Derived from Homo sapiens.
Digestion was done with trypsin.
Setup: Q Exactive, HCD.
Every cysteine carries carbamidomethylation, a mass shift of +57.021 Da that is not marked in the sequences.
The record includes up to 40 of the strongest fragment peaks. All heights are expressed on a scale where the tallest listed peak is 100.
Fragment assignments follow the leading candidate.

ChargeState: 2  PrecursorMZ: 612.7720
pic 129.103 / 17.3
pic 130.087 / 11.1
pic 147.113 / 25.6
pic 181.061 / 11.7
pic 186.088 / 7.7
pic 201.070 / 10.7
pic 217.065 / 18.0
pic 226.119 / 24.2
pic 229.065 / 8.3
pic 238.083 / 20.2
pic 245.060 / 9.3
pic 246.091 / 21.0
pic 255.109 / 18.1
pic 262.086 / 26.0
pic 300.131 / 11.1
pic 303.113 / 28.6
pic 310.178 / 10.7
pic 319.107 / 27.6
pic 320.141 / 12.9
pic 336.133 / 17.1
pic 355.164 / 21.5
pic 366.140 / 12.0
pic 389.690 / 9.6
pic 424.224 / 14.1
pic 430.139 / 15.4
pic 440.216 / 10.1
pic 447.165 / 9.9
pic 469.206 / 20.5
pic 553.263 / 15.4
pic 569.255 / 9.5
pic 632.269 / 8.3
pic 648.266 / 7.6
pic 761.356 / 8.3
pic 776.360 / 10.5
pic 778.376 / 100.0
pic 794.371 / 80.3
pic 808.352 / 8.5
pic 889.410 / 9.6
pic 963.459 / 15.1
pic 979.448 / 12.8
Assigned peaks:
m/z 129.103: y1-H2O
m/z 130.087: y1-NH3
m/z 147.113: y1
m/z 186.088: int. GQ
m/z 226.119: int. QP
m/z 245.060: b2-NH3
m/z 255.109: b3-CH4SO
m/z 262.086: b2
m/z 300.131: int. NGQ
m/z 310.178: y2
m/z 319.107: b3
m/z 355.164: int. PQE
m/z 389.690: y6^2
m/z 424.224: y3
m/z 430.139: b4-NH3
m/z 447.165: b4
m/z 469.206: int. PQEN
m/z 553.263: y4
m/z 632.269: int. PQENY
m/z 761.356: y6-NH3
m/z 778.376: y6
m/z 889.410: y7-NH3
m/z 963.459: y8
Best match: M[+15.9949]NGQPQENYK
Certainty: 99%
Modified residues: oxidation on M1 | Elemental formula: C50H77N15O19S | Precursor mass error: +4.4 ppm | Explained intensity: 59% | Backbone bonds with an ion: 7 of 9 | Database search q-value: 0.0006 | Order taken from the database: M1-N2, P5-Q6